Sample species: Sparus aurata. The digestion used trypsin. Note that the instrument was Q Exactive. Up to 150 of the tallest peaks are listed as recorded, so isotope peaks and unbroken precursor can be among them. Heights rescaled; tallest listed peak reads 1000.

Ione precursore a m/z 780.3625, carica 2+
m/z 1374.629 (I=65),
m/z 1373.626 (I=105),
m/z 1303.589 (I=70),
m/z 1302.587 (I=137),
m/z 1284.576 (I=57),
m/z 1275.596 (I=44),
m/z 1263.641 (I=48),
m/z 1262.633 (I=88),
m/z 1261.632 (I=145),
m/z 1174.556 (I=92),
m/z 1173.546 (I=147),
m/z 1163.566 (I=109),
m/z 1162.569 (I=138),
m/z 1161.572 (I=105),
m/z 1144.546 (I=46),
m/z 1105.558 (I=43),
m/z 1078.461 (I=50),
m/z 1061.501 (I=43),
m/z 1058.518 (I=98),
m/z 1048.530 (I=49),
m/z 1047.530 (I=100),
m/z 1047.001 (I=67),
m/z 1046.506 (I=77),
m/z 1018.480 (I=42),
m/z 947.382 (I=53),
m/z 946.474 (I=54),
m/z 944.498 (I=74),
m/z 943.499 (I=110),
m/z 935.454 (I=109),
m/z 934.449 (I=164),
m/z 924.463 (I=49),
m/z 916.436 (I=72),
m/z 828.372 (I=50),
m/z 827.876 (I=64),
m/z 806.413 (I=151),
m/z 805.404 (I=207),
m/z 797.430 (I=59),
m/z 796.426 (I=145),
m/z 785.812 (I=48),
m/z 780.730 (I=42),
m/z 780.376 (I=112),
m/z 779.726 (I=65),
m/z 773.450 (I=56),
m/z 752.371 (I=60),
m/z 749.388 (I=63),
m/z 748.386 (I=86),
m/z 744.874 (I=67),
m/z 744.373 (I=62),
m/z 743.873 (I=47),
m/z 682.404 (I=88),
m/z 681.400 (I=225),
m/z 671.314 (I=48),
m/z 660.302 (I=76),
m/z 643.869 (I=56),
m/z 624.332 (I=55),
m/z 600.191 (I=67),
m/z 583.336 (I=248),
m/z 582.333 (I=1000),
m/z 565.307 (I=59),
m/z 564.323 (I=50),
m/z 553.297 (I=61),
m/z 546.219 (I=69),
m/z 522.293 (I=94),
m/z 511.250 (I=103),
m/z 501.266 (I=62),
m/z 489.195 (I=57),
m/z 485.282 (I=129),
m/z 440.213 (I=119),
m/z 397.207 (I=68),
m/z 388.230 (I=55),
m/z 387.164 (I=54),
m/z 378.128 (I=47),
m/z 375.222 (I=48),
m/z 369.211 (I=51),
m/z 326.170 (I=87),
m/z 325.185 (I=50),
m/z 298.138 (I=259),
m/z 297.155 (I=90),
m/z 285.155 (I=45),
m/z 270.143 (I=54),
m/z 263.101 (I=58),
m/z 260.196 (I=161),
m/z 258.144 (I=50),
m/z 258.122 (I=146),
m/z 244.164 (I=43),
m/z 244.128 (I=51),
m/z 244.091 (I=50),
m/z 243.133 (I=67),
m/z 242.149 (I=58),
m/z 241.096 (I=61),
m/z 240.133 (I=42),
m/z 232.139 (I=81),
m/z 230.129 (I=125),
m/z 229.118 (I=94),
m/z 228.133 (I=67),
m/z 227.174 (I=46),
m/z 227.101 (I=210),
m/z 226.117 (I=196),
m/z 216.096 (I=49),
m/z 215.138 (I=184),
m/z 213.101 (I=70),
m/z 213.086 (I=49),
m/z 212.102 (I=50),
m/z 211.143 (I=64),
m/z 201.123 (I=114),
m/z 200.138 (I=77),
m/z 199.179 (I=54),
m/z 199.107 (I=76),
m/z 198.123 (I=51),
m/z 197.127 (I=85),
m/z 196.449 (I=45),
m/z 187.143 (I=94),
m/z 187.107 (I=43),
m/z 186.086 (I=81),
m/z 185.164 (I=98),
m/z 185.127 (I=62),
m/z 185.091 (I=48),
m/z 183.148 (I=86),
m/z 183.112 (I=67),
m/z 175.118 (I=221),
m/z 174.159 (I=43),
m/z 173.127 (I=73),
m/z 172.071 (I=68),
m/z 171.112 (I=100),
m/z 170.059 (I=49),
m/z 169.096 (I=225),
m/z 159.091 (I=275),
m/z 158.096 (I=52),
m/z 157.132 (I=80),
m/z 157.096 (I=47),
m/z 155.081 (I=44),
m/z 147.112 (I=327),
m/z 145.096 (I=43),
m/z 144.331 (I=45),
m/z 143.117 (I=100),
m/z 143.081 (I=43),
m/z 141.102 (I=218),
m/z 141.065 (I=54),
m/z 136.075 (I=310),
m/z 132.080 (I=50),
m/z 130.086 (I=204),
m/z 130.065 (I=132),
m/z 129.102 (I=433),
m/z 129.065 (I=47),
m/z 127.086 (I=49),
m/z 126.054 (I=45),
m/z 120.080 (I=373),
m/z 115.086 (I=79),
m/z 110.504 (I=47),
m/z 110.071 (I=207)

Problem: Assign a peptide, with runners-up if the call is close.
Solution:
1. WAEDDFDVPPGVGR 0.99

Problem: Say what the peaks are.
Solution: immonium F = 120.080, immonium W = 159.091, y1 = 175.118, a2 = 230.129, y2 = 232.139, b2 = 258.122, int(DDF) = 378.128, b3 = 387.164, y4 = 388.230, y5 = 485.282, y6-NH3 = 565.307, y6 = 582.333, y6 isotope = 583.336, y7 = 681.400, y7 isotope = 682.404, y8 = 796.426, y8 isotope = 797.430, y9 = 943.499, y9 isotope = 944.498, y10 = 1058.518, y11 = 1173.546, y11 isotope = 1174.556, y12-H2O = 1284.576, y12 = 1302.587, y12 isotope = 1303.589, y13 = 1373.626, y13 isotope = 1374.629

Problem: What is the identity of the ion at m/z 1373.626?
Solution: It is y13 at m/z 1373.626: the last 13 residues (AEDDFDVPPGVGR), charge 1+.

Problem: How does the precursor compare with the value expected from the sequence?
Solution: The error is +3.3 ppm, given a calculated m/z of 780.3599.